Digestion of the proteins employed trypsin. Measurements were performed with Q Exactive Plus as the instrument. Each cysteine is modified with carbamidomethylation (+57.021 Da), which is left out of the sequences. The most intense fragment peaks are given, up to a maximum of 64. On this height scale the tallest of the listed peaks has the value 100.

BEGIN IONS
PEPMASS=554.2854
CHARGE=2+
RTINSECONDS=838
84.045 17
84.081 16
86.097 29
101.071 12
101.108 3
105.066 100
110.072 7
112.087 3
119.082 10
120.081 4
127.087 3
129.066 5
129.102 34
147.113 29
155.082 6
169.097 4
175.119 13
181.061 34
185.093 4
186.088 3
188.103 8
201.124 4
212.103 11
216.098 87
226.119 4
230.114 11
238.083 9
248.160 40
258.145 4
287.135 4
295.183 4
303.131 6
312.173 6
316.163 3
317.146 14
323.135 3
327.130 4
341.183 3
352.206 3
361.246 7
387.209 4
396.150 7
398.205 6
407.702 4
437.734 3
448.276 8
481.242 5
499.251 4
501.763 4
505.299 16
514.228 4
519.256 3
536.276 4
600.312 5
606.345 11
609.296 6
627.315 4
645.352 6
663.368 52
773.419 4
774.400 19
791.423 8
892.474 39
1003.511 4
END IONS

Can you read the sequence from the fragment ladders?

The precursor m/z of 554.2854 at charge 2+ translates to a neutral mass of 1106.556 Da.

From the C-terminus, the y series, with water plus one proton (19.018) as its origin:
y1 147.113: +128.095 = K
y2 248.160: +101.047 = T
y3 361.246: +113.086 = L/I
y4 448.276: +87.030 = S
y5 505.299: +57.023 = G
y6 606.345: +101.046 = T
y7 663.368: +57.023 = G
y8 791.423: +128.055 = Q
y9 892.474: +101.051 = T
Beyond the last y ion, up to the whole peptide (MH+): 215.09 = tentatively N + T, or Q + S, order unknown

Reading the b ions from the N-terminus, with a proton (1.007) as the start:
b2 216.098: +215.091 = tentatively N + T, or Q + S, order unknown
b3 317.146: +101.048 = T

From these steps alone: [215.091 Da]TQGTGSLTK. Mass does not tell L from I, so L stands for either.

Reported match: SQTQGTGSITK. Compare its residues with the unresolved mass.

215.091 Da is SQ, whose residues add up to 215.091.
Its calculated mass is 1106.557 Da, and the precursor gives 1106.556.

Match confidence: confident
What each peak is: y1 = 147.113, y2 = 248.160, y3 = 361.246, y4 = 448.276, y5 = 505.299, y6 = 606.345, y7 = 663.368, y8 = 791.423, y9 = 892.474, b2 = 216.098, b3 = 317.146, y1-H2O = 129.102, y7-H2O = 645.352, y8-H2O = 773.419, y8-NH3 = 774.400, y8-H2O 2+ = 387.209, y9-H2O 2+ = 437.734, y10-NH3 = 1003.511, y10-H2O 2+ = 501.763, a2 = 188.103, internal QG = 186.088, internal SI = 201.124, internal QT-H2O = 212.103, internal QT = 230.114, internal GSI = 258.145, internal TQG = 287.135, internal GTGS = 303.131, immonium Q-NH3 = 84.045, immonium K-NH3 = 84.081, immonium L/I = 86.097, immonium Q = 101.071, immonium K = 101.108